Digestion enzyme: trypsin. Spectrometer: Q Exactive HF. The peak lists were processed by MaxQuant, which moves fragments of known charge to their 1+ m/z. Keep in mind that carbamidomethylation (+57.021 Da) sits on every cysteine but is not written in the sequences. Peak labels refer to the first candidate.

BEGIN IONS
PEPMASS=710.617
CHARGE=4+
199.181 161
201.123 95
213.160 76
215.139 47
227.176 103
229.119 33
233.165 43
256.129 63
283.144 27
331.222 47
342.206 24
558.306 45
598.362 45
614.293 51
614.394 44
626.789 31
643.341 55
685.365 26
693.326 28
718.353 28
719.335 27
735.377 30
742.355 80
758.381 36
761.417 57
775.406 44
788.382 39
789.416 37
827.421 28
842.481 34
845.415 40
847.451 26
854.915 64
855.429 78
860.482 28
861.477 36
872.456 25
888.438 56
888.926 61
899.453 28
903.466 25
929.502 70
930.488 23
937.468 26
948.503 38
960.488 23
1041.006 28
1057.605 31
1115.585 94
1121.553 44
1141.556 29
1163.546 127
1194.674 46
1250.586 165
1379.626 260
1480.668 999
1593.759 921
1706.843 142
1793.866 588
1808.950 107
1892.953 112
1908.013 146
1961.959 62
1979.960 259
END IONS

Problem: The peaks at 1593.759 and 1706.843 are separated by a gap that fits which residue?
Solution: A difference of 113.084 is observed; it matches leucine or isoleucine (L/I), residue mass 113.084.

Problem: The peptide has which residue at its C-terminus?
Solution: Arginine, written R.

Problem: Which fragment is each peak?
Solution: {"y13": 1480.668, "y14": 1593.759, "y16": 1793.866, "y12": 1379.626, "y18": 1979.960, "y11": 1250.586, "int(LL-CO)": 199.181, "y15": 1706.843, "y10": 1163.546, "y17": 1892.953, "int(LL)": 227.176, "int(SI)": 201.123, "b2": 213.160, "b9-H2O": 929.502, "y18-H2O": 1961.959, "y16-NH3²⁺": 888.926, "b7": 761.417, "y16-H2O²⁺": 888.438, "y2": 331.222, "int(LT)": 215.139, "b6": 598.362, "y20²⁺": 1121.553, "y15-NH3²⁺": 845.415, "y14-H2O²⁺": 788.382, "b8-H2O": 842.481, "int(VE)": 229.119, "b8": 860.482, "y7-H2O": 872.456, "b9-NH3": 930.488}

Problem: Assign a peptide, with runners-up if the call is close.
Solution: LVGQSIYVSVSLLTESGSEMVEAERR [high]

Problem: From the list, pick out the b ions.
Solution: b2, b6, b7 and b8.